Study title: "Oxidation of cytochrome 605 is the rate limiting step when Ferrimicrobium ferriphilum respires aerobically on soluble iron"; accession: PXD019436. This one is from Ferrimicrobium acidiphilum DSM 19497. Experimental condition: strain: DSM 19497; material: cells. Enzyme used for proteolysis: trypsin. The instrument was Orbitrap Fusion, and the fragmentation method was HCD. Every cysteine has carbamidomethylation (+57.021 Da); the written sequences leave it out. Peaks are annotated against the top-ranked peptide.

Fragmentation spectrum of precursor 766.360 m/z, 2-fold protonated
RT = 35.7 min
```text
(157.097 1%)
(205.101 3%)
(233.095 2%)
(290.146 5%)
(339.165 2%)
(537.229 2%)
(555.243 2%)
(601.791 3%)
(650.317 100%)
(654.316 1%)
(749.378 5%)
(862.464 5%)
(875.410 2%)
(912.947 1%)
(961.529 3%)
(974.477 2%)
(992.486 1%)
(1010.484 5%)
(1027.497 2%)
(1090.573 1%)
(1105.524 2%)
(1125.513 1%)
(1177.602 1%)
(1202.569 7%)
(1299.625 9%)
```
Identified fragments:
  290.146 y2 +DR
  875.410 y7
  974.477 y8 +V
  1105.524 y9 +M
  1202.569 y10 +P
  601.791 y10++
  1299.625 y11 +P
  650.317 y11++
  233.095 b2 +TM
  205.101 a2
Call: TMPPMVEVELDDR (almost certain)
Molecular formula: C64H106N16O23S2 | Theoretical neutral mass: 1530.7058 Da | Share of listed intensity explained: 80% | Bond coverage: 6 of 12 | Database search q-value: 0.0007 | Source protein: Large ribosomal subunit protein uL6 (rplF, A0A0D8FYR3)